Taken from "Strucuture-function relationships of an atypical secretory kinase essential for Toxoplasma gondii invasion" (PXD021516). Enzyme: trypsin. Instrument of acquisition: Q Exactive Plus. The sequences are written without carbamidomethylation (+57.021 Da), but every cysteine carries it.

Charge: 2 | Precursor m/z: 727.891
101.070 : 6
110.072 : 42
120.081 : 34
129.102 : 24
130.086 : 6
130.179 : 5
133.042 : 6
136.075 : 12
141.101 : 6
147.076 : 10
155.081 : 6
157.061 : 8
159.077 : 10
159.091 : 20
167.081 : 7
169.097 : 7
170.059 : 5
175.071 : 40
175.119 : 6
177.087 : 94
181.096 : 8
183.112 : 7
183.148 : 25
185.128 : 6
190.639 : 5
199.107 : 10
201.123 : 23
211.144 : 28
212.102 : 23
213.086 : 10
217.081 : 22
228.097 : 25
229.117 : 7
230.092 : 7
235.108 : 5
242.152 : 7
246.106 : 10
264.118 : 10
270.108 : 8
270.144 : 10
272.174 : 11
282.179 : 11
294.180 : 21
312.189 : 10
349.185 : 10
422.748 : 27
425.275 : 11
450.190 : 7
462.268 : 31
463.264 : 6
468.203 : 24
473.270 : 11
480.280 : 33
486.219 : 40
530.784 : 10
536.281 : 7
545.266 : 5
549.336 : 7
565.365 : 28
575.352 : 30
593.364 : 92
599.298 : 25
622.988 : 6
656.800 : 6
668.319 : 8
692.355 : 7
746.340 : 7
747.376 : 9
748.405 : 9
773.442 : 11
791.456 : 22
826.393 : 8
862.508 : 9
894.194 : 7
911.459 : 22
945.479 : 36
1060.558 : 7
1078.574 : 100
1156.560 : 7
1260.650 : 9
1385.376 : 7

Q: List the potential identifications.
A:
1. LPAPTIPTATDLSSA [99%]

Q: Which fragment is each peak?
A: {"y2-H2O": 159.077, "y2": 177.087, "a2": 183.148, "b2": 211.144, "y3-H2O": 246.106, "y3": 264.118, "int(APT)": 270.144, "b3": 282.179, "int(PTI-H2O)": 294.180, "int(PTI)": 312.189, "b5-H2O": 462.268, "b5": 480.280, "int(PTATD)": 486.219, "a6": 565.365, "b6-H2O": 575.352, "b6": 593.364, "int(PTATDL)": 599.298, "b8": 791.456, "b9": 862.508, "b11-H2O": 1060.558, "b11": 1078.574}

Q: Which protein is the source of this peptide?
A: Proteasome subunit alpha type (TGGT1_249590, A0A125YVM8), residues 244 to 258.

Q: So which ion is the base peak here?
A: m/z 1078.574 is labelled b11, which refers to the first 11 residues (LPAPTIPTATD), charge 1+.